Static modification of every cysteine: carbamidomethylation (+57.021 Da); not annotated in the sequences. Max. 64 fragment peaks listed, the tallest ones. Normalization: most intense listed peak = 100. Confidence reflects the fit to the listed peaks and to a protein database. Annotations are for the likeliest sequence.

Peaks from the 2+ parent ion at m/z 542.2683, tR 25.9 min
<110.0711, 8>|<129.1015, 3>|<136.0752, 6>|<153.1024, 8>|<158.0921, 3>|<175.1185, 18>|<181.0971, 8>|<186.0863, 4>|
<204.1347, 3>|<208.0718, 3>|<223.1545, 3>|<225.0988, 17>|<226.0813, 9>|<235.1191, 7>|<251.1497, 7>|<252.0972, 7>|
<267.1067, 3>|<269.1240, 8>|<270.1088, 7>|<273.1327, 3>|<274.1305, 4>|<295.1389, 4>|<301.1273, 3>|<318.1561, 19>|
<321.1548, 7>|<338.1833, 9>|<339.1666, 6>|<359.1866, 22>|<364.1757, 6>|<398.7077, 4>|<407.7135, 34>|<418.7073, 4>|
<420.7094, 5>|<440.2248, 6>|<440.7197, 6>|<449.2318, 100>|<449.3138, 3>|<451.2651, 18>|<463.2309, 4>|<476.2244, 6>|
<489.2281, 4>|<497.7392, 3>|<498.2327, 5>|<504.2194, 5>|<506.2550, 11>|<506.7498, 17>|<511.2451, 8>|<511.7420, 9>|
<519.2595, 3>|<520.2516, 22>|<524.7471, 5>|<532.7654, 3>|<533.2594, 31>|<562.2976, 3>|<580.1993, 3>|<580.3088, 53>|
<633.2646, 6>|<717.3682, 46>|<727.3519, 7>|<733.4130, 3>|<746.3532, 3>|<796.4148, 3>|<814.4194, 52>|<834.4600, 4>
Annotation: 175.1185 (y1 +R), 338.1833 (y2 +Y), 451.2651 (y3 +I), 580.3088 (y4 +E), 235.1191 (b2 +HP), 504.2194 (b5 +PGD), 633.2646 (b6 +E), 746.3532 (b7 +I), 158.0921 (y1-NH3), 321.1548 (y2-NH3), 562.2976 (y4-H2O), 339.1666 (y5-H2O^2), 476.2244 (a5), 533.2594 (precursor-H2O^2), 270.1088 (int PGD), 110.0711 (imm. H), 136.0752 (imm. Y)
Leading candidate: HPPGDEIYR
Certainty: 60%
Neutral mass: 1082.522 Da

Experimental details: Material from Rattus norvegicus was analysed. Recorded for this sample: material: decellularized polycaprolactone fiber reinforced biotube. Peptides were generated by digestion with trypsin. Instrument: Orbitrap Fusion (fragmentation by HCD).